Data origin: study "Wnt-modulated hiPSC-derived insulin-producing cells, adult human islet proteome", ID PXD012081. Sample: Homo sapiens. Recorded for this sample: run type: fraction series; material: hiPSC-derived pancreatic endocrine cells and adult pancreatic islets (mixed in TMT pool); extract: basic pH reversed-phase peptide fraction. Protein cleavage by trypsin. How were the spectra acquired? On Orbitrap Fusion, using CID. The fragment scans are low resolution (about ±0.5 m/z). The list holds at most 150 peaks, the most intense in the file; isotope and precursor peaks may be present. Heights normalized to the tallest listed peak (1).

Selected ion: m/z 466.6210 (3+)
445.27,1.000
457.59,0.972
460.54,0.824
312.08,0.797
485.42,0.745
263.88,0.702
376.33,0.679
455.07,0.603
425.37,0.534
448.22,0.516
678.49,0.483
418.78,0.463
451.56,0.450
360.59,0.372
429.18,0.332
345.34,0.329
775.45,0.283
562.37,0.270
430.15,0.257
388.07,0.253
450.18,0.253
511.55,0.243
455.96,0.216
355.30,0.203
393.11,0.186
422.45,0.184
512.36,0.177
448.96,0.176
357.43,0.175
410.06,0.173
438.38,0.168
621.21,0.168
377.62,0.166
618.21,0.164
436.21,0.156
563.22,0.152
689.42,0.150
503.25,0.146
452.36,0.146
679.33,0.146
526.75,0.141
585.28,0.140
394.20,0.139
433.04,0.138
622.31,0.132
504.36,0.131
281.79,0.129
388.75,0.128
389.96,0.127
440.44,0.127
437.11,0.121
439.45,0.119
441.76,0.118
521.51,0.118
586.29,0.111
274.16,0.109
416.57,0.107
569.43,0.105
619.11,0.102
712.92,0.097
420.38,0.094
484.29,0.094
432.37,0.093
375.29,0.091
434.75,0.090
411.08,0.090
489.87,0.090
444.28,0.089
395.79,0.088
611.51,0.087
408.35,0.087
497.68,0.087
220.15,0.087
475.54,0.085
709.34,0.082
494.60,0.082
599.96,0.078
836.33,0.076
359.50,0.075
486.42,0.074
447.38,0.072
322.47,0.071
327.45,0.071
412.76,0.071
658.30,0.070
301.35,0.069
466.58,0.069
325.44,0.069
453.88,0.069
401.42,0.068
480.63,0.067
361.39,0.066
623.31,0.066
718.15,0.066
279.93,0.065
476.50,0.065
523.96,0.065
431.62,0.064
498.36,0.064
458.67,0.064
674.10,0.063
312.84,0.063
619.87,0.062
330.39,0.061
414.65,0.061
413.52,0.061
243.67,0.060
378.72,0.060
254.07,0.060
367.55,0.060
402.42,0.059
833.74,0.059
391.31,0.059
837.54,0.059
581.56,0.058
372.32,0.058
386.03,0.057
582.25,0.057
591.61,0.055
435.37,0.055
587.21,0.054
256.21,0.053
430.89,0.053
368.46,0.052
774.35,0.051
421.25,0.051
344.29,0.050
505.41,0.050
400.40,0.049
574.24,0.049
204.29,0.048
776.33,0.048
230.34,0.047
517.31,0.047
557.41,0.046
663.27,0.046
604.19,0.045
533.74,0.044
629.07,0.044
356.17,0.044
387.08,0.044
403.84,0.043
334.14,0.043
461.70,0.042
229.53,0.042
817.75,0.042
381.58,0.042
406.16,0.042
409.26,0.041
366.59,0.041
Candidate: (+229.16)-GAAPPPPPPVIR
Assignment confidence: 90%
Competing matches: nothing close
PTMs: a TMT 6/10/11-plex tag on the N-terminus
Formula: C63[13C]4H109N16[15N]O15
Calculated monoisotopic mass: 1396.8394 Da
Share of listed intensity explained: 15%
Backbone bonds with an ion: 4 of 11
Protein match: WAS/WASL-interacting protein family member 2 (WIPF2, Q8TF74)
Protein positions: 322-333
Protein's organism: Homo sapiens
Order not fixed by the main ion series: G1-A3, P9-R12
What each peak is: b6^2 (360.59); b3 (429.18); b8^2 (457.59); y4 (484.29); y9^2 (485.42); y6 (678.49); y6 iso1 (679.33); y7 (775.45); y7 iso1 (776.33)